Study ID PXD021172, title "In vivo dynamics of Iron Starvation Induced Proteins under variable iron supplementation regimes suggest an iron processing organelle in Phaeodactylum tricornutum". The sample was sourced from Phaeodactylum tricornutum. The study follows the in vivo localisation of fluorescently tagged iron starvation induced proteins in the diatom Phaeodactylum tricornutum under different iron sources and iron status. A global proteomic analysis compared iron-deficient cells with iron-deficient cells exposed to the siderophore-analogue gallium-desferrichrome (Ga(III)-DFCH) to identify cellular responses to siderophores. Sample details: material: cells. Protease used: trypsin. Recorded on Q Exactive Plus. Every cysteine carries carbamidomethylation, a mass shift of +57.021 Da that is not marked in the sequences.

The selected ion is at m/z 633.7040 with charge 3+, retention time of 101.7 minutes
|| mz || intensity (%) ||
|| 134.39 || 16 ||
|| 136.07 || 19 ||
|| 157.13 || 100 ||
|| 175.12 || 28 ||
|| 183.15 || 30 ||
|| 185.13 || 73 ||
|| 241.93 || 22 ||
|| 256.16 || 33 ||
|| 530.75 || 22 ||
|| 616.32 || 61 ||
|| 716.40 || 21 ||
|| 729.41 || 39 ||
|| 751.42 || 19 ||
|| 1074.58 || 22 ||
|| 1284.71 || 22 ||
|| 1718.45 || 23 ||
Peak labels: 175.12 = y(1), 616.32 = y(5), 729.41 = y(6), 1074.58 = y(9), 1284.71 = y(11), 716.40 = y(12)++, 185.13 = b(2), 256.16 = b(3), 157.13 = a(2)
Interpretation: AIAIVFPLMTLLCIPAR
Confidence: very strong, 99%
Molecular formula: C89H151N21O20S2; Calculated monoisotopic mass: 1898.0886 Da; Precursor error: +0.8 ppm; Matched intensity: 73%; Backbone bonds with an ion: 8 of 16; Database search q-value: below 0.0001; Source protein: Solute carrier protein 4 family (ptSLC4-1, L8B0B5); Residues: 533-549; Observed mass: 1898.090 Da; Residues the ladder does not order: A1-I2, I4-V5, P7-L8, M9-L11, C13-A16